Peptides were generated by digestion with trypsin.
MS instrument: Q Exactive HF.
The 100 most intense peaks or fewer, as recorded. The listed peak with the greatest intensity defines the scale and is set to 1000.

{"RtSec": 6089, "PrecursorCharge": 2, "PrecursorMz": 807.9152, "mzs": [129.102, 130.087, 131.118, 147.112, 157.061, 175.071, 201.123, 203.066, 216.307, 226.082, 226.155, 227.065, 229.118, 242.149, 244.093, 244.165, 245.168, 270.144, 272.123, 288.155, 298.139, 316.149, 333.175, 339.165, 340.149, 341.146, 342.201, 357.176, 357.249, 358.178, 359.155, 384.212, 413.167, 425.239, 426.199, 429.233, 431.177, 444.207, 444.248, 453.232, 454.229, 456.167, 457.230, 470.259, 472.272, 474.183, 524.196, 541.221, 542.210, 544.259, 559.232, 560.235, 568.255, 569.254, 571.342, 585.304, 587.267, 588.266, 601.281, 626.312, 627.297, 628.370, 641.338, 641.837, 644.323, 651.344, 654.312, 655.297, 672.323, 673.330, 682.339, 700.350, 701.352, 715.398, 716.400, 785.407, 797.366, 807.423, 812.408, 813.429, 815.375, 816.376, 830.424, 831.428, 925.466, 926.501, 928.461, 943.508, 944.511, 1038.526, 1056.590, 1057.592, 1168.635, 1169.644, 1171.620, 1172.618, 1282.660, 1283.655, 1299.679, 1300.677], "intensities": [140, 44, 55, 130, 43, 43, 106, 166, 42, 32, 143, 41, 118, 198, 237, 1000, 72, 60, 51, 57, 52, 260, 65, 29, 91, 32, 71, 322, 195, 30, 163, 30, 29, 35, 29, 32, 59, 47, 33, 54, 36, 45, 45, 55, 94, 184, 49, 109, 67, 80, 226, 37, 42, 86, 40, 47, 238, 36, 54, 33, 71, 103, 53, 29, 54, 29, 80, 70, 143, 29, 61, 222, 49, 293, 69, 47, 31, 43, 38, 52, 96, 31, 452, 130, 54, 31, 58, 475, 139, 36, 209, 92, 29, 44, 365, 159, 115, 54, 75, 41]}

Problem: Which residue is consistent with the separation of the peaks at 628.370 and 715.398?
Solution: The difference is 87.028, which corresponds to serine (S), residue mass 87.032.

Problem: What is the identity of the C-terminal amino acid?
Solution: Lysine (K).

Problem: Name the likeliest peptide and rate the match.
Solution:
1. SDIQDLLDSGVDIPK	0.99

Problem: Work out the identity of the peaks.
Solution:
mz,ion
129.102,y1-H2O
130.087,y1-NH3
147.112,y1
175.071,a2
201.123,internal DI-CO
203.066,b2
226.155,y2-H2O
229.118,internal DI
242.149,internal IQ
244.093,internal QD
244.165,y2
245.168,y2 13C
272.123,internal GVD
288.155,a3
298.139,b3-H2O
316.149,b3
342.201,internal DLL
357.176,internal DIQ
357.249,y3
358.178,internal DIQ 13C
359.155,internal DSGV
425.239,internal VDIP
426.199,b4-H2O
429.233,internal LLDS
444.207,b4
457.230,internal DLLD
470.259,internal IQDL
472.272,y4
541.221,b5-H2O
542.210,b5-NH3
559.232,b5
560.235,b5 13C
571.342,y5
628.370,y6
641.338,y12-H2O++
641.837,y12-H2O++ 13C
644.323,a6
654.312,b6-H2O
655.297,b6-NH3
672.323,b6
673.330,b6 13C
715.398,y7
716.400,y7 13C
785.407,b7
812.408,y8-H2O
830.424,y8
831.428,y8 13C
943.508,y9
944.511,y9 13C
1056.590,y10
1057.592,y10 13C
1171.620,y11
1172.618,y11 13C
1282.660,y12-NH3
1283.655,y12-NH3 13C
1299.679,y12
1300.677,y12 13C

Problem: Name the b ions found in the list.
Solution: b2, b3, b4, b5, b6 and b7.

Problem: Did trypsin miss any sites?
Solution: It has none.

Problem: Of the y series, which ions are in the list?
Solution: y1, y2, y3, y4, y5, y6, y7, y8, y9, y10, y11 and y12.

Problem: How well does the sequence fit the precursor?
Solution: Calculated m/z: 807.9147; error: +0.6 ppm.